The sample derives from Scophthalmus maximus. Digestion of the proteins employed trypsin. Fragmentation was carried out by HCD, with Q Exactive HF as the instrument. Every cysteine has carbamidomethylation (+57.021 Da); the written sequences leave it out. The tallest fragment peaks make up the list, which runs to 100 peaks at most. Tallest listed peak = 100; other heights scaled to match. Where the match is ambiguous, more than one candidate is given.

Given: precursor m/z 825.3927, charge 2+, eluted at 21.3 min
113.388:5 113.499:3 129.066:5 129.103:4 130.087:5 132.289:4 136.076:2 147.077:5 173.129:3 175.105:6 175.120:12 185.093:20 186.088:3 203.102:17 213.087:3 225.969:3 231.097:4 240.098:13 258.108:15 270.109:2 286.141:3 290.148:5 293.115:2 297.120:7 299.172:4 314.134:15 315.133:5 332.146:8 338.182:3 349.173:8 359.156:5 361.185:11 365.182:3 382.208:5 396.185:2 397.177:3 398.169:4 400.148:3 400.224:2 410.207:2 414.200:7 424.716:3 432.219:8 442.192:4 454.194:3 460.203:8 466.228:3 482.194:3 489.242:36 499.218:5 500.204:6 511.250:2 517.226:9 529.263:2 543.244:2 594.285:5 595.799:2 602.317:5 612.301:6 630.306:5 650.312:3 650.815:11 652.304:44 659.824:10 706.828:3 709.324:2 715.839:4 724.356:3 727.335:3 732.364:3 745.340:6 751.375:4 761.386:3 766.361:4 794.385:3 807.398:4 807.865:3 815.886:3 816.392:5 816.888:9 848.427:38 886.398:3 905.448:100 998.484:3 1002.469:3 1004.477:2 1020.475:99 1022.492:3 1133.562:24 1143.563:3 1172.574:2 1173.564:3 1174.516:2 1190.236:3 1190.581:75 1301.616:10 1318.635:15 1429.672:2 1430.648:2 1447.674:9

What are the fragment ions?
y9 at 905.448, y10 at 1020.475, y12 at 1190.581, y6 at 652.304, y8 at 848.427, y5 at 489.242, y11 at 1133.562, b2-H2O at 185.093, b2 at 203.102, int(EQ) at 258.108, b3-H2O at 314.134, y13 at 1318.635, int(EQ-H2O) at 240.098, y1 at 175.120, y3 at 361.185, y13-H2O++ at 650.815, y13-NH3 at 1301.616, y13++ at 659.824, parent-NH3++ at 816.888, y14 at 1447.674, b5 at 517.226, b3 at 332.146, b4 at 460.203, y4 at 432.219, int(QGLD) at 414.200, b7 at 745.340, b6-H2O at 612.301, a2 at 175.105, b5-NH3 at 500.204, a6 at 602.317, b5-H2O at 499.218, int(TEQ) at 359.156, parent-H2O++ at 816.392, int(GA) at 129.066, b6 at 630.306, y2 at 290.148, b4-H2O at 442.192, int(TE) at 231.097, y7 at 751.375, y14-NH3++ at 715.839, int(QGL) at 299.172, y15-NH3++ at 766.361, y8++ at 424.716, int(QG) at 186.088, y10-H2O at 1002.469, int(GLD) at 286.141, int(TE-H2O) at 213.087, y12-NH3 at 1173.564, b10 at 998.484, b7-H2O at 727.335, y14-NH3 at 1430.648, y14-H2O at 1429.672, immonium Y at 136.076, int(DGP) at 270.109, y12-H2O at 1172.574, y12++ at 595.799

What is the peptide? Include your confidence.
TTEQGLDGPVYGAADR (99%)

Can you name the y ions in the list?
y1, y2, y3, y4, y5, y6, y7, y8, y9, y10, y11, y12, y13 and y14.